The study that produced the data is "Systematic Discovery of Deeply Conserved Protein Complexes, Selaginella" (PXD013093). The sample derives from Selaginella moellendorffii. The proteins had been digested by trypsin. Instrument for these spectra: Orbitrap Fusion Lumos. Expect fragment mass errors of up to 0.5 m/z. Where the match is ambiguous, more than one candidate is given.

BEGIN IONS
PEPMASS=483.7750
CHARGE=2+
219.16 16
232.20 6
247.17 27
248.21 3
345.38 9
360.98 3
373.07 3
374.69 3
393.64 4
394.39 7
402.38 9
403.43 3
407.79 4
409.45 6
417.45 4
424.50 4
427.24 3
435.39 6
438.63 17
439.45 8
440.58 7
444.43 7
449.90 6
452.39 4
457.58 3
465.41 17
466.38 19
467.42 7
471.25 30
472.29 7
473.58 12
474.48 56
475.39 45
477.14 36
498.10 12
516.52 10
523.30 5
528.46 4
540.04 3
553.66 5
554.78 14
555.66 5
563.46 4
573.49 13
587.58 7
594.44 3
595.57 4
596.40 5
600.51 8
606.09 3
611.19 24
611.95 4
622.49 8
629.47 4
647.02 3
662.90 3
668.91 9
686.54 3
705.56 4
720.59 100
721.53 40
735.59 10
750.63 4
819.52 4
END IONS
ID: FVFEVLGR, 99%
Modified residues: none; Molecular formula: C47H71N11O11; Calculated mass: 965.5335 Da; Precursor error: +2.1 ppm; Matched intensity: 42%; Bond coverage: 6 of 7; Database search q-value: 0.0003; Order not fixed by the main ion series: G7-R8
Assignments: 219.16 is a(2); 232.20 is y(2); 247.17 is b(2); 345.38 is y(3); 394.39 is b(3); 444.43 is y(4); 474.48 is prec-H2O++; 573.49 is y(5); 594.44 is a(5); 622.49 is b(5); 720.59 is y(6); 721.53 is y(6) M+1; 735.59 is b(6); 819.52 is y(7)